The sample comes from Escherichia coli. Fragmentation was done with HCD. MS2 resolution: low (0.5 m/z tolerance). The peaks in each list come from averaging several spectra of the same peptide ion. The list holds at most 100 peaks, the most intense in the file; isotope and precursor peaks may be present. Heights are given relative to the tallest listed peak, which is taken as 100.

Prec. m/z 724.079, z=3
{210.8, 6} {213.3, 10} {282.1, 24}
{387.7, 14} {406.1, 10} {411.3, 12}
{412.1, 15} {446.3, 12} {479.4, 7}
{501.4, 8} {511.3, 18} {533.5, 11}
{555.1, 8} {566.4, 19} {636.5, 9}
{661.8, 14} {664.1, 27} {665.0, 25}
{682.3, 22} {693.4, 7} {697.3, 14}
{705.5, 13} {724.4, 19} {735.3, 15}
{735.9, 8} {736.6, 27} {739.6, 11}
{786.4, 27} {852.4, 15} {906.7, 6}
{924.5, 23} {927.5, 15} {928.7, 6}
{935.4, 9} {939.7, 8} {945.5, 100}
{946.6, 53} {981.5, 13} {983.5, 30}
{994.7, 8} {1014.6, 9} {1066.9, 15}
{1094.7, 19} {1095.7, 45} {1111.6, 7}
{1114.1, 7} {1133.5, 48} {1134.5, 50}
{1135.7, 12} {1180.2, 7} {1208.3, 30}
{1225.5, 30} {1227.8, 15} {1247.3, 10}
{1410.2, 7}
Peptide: KVAIVGLGWLGMPLAMSLSAR, high, 99%
Modified residues: none
Elemental formula: C99H168N26O24S2
Intensity explained: 41%
Bond coverage: 10 of 20
Protein: Protein YeeZ (yeeZ, P0AD12)
Residues: 3-23
Protein's organism: Escherichia coli
Residues the ladder does not order: K1-I4, G6-W9, M16-S17, L18-R21
Ion assignments: b(3)-NH3 at 282.1; b(4) at 412.1; y(4) at 446.3; b(5) at 511.3; b(13)++ at 661.8; y(6) at 664.1; y(7) at 735.3; b(9) at 924.5; y(9)-H2O or y(18)-H2O++ at 927.5; y(9) at 945.5; y(9) iso1 at 946.6; b(11) at 1094.7; y(11) at 1133.5; b(12) at 1225.5